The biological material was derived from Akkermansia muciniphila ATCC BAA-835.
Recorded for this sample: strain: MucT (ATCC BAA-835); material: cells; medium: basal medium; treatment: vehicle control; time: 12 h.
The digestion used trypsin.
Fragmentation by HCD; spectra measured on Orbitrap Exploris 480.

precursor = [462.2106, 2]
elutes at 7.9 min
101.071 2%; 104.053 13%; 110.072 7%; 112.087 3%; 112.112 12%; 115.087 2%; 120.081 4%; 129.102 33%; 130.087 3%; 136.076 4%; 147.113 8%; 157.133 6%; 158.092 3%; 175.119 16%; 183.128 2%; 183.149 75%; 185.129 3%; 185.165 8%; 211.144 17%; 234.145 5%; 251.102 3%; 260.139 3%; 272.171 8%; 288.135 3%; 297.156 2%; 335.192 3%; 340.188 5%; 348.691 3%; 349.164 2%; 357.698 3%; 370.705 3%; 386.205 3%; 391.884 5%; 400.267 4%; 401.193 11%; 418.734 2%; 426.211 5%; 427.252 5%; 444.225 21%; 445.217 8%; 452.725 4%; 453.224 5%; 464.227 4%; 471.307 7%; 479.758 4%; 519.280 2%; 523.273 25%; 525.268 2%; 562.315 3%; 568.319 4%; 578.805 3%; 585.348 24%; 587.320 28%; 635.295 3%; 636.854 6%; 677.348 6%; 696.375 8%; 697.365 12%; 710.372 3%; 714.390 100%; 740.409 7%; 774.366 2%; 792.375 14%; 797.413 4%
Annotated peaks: 101.071 [Imm-Q], 104.053 [Imm-M], 129.102 [y1-18], 130.087 [y1-17], 147.113 [y1], 234.145 [y2], 335.192 [y3], 562.315 [y5], 677.348 [y6], 774.366 [y7-18], 792.375 [y7]
Possible sequences:
  MDDVQTSK: probable, 90%
Calculated mass: 922.4066 Da; Cleavages seen: 6 of 7; Source protein: Phospholipid/glycerol acyltransferase (Amuc_0339, B2UMX2); Position in protein: 9-16; Organism: Akkermansia muciniphila; Precursor neutral mass: 922.407 Da; Order not fixed by the main ion series: V4-Q5